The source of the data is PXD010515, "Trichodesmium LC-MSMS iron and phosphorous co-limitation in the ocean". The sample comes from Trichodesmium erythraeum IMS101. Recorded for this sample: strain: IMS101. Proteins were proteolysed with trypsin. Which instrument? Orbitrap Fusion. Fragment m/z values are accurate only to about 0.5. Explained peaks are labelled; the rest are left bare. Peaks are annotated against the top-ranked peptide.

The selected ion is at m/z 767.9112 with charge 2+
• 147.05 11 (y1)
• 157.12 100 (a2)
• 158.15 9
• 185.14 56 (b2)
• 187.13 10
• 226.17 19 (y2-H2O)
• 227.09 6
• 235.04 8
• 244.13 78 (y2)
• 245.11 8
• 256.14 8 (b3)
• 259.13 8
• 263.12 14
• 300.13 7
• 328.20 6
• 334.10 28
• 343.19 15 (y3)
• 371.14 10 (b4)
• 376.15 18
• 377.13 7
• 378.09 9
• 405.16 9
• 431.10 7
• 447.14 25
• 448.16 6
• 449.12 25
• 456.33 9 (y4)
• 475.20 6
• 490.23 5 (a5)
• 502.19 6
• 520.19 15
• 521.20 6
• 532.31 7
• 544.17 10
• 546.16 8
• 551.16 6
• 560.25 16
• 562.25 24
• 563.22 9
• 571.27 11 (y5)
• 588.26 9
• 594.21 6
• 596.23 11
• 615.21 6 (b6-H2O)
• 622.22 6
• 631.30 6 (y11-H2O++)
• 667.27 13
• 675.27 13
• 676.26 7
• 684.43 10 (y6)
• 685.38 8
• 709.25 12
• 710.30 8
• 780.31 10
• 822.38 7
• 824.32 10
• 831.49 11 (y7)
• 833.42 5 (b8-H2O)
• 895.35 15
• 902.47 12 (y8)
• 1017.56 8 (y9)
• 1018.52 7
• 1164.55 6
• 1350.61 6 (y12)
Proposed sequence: AIADFDAFLDLVPK [0.99]
Elemental formula: C73H111N15O21; Calculated monoisotopic mass: 1533.8079 Da; Error: -0.0 ppm; Bond coverage: 12 of 13; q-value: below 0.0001; Source protein: Photosystem II protein PsbQ (Tery_1794, Q114M1); Residues: 132-145; Residues the ladder does not order: A1-I2